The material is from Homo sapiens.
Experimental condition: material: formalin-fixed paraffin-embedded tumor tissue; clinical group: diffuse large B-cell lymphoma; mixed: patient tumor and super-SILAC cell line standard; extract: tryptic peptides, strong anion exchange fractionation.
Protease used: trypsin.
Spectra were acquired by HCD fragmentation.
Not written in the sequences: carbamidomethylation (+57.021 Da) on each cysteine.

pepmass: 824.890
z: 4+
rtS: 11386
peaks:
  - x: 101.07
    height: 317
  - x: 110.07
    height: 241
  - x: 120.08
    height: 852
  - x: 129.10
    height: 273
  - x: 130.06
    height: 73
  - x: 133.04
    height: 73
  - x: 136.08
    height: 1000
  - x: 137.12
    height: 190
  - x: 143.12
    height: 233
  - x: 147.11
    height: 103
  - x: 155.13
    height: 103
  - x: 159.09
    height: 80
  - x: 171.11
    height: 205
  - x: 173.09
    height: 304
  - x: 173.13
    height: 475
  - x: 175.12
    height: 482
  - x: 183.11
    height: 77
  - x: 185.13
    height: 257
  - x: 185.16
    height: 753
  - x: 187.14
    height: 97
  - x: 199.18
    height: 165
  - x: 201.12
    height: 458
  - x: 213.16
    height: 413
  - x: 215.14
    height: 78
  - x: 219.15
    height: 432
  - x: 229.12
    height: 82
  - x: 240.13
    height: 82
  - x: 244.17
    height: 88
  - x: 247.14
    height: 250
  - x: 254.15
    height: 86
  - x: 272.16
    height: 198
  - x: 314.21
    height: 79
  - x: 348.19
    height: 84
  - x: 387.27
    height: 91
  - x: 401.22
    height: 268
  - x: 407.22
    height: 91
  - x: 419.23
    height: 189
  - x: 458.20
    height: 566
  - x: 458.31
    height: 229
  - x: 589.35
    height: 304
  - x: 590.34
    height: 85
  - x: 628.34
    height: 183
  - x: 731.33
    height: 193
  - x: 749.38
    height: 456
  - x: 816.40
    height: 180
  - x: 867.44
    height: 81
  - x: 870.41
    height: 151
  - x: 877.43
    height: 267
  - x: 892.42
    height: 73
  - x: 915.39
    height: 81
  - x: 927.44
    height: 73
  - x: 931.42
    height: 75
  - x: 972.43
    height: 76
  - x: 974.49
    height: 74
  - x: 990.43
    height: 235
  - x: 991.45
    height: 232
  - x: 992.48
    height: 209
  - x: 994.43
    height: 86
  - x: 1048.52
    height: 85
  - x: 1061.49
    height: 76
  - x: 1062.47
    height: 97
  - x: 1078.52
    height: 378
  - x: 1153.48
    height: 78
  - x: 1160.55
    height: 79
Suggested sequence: FVTAVATGGPDN[+0.9840]QVHFEGYQVSNQCMALVR
Probability: 35%
Runners-up: FVTAVATGGPDNQ[+0.9840]VHFEGYQVSNQCMALVR - 20%; FVTAVATGGPDNQVHFEGYQ[+0.9840]VSNQCMALVR - 20%; FVTAVATGGPDNQVHFEGYQVSNQCMALVR picked at isotope +1 - 10%; none of these - 15%
Source protein: Nuclear protein localization protein 4 homolog (NPLOC4, Q8TAT6)
Protein positions: 367-396
Taxon: Homo sapiens
Neutral mass: 3295.531 Da
Assignments (top candidate): imm(Y) at 136.08 | imm(F) at 120.08 | internal LV-CO at 185.16 | y1 at 175.12 | internal VT-CO at 173.13 | internal VT at 201.12 | y6 at 749.38 | a2 at 219.15 | internal LV at 213.16 | y9 at 1078.52 | imm(Q) at 101.07 | internal TA at 173.09 | y5 at 589.35 | b4-H2O at 401.22 | y7 at 877.43 | internal AL at 185.13 | b2 at 247.14 | imm(H) at 110.07 | internal AV-CO at 143.12 | y4 at 458.31 | internal AV at 171.11 | internal VTA at 272.16 | b4 at 419.23 | y3 at 387.27 | internal VTA-H2O at 254.15 | b3 at 348.19 | y10-NH3 at 1160.55 | internal VT-H2O at 183.11 | y9-NH3 at 1061.49 | y15-H2O 2+ at 892.42 | imm(C(cam)) at 133.04